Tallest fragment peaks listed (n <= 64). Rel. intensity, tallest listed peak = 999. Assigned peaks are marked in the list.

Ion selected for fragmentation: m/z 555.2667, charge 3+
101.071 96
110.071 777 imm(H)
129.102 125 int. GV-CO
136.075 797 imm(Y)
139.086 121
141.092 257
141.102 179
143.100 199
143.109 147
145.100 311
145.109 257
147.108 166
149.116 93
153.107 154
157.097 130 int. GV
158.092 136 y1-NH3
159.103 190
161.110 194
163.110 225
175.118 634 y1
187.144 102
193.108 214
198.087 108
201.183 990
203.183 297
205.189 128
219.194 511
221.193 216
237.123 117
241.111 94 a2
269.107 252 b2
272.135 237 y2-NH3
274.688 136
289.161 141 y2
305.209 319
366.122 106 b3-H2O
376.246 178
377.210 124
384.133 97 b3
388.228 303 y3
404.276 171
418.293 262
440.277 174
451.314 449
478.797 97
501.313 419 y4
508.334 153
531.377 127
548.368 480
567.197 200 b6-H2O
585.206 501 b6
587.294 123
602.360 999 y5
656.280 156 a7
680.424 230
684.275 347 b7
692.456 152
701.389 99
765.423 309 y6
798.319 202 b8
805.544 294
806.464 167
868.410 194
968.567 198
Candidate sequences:
* HMDGSGVNTYTLVNR, 0.99
Theoretical neutral mass: 1662.7784 Da; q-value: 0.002; Order not shown by the fragments: H1-M2, G4-G6

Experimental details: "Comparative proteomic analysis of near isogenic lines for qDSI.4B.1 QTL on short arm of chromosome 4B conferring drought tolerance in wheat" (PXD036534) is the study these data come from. The origin of the sample is Triticum aestivum. The sample: strain: near-isogenic line pair qDSI.4B.1-8; material: flag leaf; time: 7 days after anthesis; fraction: 8. enzyme=trypsin. Mass spectrometer used: Q Exactive HF.